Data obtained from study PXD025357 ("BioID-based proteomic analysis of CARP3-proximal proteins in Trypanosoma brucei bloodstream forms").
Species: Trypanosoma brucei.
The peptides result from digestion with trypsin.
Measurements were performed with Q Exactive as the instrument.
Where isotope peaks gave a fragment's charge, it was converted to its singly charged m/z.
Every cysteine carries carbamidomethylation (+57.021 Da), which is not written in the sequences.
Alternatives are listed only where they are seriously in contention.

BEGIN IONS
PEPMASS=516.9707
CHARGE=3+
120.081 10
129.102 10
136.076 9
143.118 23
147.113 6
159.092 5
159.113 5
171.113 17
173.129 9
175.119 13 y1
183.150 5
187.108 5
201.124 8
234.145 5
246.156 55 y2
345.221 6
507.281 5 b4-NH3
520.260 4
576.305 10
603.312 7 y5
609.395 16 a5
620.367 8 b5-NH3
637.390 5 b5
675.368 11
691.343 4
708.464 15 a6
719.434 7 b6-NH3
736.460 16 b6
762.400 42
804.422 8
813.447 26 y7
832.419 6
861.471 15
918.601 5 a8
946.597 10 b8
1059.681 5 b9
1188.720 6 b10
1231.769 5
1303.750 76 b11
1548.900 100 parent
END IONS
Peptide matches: {"RRPNIVPIIEDAR": "99%"}
Mods: none
Formula: C67H117N23O19
Calculated monoisotopic mass: 1547.8896 Da
Mass error: +0.4 ppm
Intensity explained: 62%
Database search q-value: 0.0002
Protein match: rRNA 2'-O-methyltransferase fibrillarin (Tb10.6k15.3160, Q38AL4)
Taxon: Trypanosoma brucei
Precursor neutral mass: 1547.890 Da